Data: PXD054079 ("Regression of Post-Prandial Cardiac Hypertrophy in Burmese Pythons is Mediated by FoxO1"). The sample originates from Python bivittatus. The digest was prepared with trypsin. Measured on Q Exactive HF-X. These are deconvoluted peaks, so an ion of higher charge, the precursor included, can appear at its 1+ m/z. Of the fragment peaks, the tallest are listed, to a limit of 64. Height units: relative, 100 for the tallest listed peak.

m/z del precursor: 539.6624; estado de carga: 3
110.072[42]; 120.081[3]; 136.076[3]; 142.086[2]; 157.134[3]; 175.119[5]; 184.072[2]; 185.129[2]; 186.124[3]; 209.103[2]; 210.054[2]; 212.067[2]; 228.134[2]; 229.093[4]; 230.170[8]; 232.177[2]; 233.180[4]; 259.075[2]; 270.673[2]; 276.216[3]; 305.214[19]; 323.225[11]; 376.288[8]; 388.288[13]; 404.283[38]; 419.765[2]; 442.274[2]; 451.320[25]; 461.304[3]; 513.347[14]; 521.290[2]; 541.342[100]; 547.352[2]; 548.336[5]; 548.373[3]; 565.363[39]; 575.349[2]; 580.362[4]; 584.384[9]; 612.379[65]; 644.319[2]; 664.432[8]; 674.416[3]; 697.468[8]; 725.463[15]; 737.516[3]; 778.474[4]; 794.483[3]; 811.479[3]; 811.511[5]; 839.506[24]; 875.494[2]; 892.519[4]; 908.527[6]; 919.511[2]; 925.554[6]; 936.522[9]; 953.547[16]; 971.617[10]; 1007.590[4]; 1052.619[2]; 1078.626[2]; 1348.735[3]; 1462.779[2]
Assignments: b2 (541.342); b3 (612.379); imm H (110.072); y2 (565.363); b1 (404.283); y1 (451.320); b5 (839.506); whole tag (305.214); b6 (953.547); b4 (725.463); a2 (513.347); a3 (584.384); b6-NH3 (936.522); a4 (697.468); a1 (376.288); y3 (664.432); a6 (925.554); y2-NH3 (548.336); a5 (811.511); int NN (229.093); y4 (778.474); y5 (892.519); int AL-CO (157.134); int HA (209.103); int AL (185.129); y5-NH3 (875.494); int LN (228.134); b7 (1052.619); y2-H2O (547.352)
Putative peptide: [TMTpro]-VHALNNVNK[TMTpro]
How sure: 99%
Modifications: a TMTpro tag on the N-terminus and a TMTpro tag on K9 | Elemental formula: C59[13C]14H123N17[15N]4O19 | Mass error: -0.1 ppm | Explained intensity: 79% | Bonds covered: 8 of 8 | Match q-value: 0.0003 | Protein match: Utrophin isoform X1 (UTRN, A0A9F3QUL7) | Species: Python bivittatus | Observed mass: 1615.965 Da | Residues whose order the peaks leave open: none